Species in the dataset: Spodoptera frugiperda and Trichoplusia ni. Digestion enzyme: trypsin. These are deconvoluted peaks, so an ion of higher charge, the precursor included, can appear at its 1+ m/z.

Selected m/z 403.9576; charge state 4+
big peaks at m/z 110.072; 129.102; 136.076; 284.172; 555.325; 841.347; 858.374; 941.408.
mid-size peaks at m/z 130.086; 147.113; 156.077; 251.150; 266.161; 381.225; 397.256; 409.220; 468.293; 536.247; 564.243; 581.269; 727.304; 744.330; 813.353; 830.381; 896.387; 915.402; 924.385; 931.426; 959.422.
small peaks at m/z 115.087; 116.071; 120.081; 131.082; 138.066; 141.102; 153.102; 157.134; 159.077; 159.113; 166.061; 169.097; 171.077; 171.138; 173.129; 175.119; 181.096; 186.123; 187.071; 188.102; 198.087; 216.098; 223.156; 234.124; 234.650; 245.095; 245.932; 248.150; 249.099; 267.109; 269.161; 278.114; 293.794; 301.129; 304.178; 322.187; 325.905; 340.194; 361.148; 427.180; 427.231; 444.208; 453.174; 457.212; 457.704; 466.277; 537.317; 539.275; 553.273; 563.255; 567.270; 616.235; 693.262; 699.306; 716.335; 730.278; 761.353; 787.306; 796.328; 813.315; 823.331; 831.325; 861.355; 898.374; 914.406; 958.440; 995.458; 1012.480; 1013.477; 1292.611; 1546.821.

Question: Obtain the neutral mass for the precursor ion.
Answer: Computed: 1611.801 Da. Method: (m/z − 1.00728) × 4.

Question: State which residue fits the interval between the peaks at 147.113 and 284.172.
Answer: A residue mass of 137.059, that of histidine (H), matches the observed gap of 137.059.

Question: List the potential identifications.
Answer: KGEEHYNTVSAIHK
Match confidence: 99%

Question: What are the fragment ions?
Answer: 147.113 (y1+), 284.172 (y2+), 397.256 (y3+), 468.293 (y4+), 234.650 (y4++), 555.325 (y5+), 186.123 (b2+), 444.208 (b4+), 581.269 (b5+), 744.330 (b6+), 858.374 (b7+), 959.422 (b8+), 129.102 (y1-H2O+), 130.086 (y1-NH3+), 266.161 (y2-H2O+), 537.317 (y5-H2O+), 269.161 (y5-H2O++), 169.097 (b2-NH3+), 427.180 (b4-NH3+), 563.255 (b5-H2O+), 564.243 (b5-NH3+), 727.304 (b6-NH3+), 841.347 (b7-NH3+), 941.408 (b8-H2O+), 553.273 (a5+), 716.335 (a6+), 830.381 (a7+), 931.426 (a8+), 131.082 (SA-CO internal), 159.077 (SA internal), 187.071 (GE internal), 188.102 (NT-CO internal), 198.087 (NT-H2O internal), 216.098 (NT internal), 223.156 (IH-CO internal), 249.099 (EH-H2O internal), 251.150 (IH internal), 267.109 (EH internal), 278.114 (YN internal), 301.129 (HY internal), 322.187 (AIH internal), 409.220 (SAIH internal), 453.174 (GEEH internal), 110.072 (imm. H), 136.076 (imm. Y)

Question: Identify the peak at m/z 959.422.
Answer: The annotation at m/z 959.422 is b8+, which stands for the first 8 residues (KGEEHYNT), charge 1+.